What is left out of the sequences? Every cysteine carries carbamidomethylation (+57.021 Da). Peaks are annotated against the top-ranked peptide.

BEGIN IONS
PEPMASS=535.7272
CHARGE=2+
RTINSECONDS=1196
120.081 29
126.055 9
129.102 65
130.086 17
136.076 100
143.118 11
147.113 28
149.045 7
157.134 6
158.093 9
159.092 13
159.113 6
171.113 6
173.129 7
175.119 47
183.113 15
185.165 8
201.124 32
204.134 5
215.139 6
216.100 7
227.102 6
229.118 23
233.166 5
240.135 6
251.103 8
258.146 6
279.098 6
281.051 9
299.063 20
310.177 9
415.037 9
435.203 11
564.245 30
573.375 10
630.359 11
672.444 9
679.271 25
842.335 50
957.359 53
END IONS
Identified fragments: 175.12 is y(1)+, 435.20 is y(3)+, 564.25 is y(4)+, 679.27 is y(5)+, 842.34 is y(6)+, 957.36 is y(7)+, 229.12 is b(2)+, 158.09 is y(1)-NH3+, 201.12 is a(2)+, 251.10 is int. DY-CO, 279.10 is int. DY, 136.08 is imm Y
Leading candidate: IDYDEMER, 99%
Modifications: none
Chemical formula: C44H67N11O18S
Share of listed intensity explained: 54%
Bond coverage: 6 of 7
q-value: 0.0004
Order not fixed by the main ion series: M6-E7

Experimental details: Enzyme: trypsin. Mass spectrometer: Q Exactive HF. Fragmentation method: HCD.